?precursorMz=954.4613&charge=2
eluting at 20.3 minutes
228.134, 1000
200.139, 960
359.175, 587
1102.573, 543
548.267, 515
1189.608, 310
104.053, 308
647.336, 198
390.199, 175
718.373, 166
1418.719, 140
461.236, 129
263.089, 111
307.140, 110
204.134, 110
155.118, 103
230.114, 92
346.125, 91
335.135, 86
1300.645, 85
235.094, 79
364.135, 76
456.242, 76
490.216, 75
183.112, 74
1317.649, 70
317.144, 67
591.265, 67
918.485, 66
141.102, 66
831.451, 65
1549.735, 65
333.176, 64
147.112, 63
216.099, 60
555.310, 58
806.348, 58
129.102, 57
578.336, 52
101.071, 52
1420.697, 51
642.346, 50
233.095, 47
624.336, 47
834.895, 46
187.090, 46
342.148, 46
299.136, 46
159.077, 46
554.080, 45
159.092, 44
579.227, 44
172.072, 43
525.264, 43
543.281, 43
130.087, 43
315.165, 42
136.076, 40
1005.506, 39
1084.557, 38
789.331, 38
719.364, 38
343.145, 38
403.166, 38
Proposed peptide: NIMMTQSPSSLAVSAGE(+57.02)K 75%; or something else 25%
Peaks accounted for:
101.07	imm Q
104.05	imm M
129.10	y1-H2O
130.09	y1-NH3
147.11	y1
159.08	SA internal
200.14	a2
216.10	QS internal
228.13	b2
230.11	TQ internal
233.10	MT internal
235.09	MM-CO internal
263.09	MM internal
299.14	TQS-H2O internal
315.17	y2-H2O
317.14	TQS internal
333.18	y2
342.15	b3-NH3
346.13	MMT-H2O internal
359.18	b3
364.14	MMT internal
390.20	y3
456.24	PSSLA internal
461.24	y4
490.22	b4
543.28	y11-NH3++
548.27	y5
555.31	PSSLAV internal
591.27	b5
647.34	y6
718.37	y7
789.33	b7-NH3
806.35	b7
831.45	y8
918.49	y9
1005.51	y10
1084.56	y11-H2O
1102.57	y11
1189.61	y12
1300.65	y13-NH3
1317.65	y13
1418.72	y14
1549.74	y15

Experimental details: Protease used: trypsin. These are HCD spectra acquired on Q Exactive HF.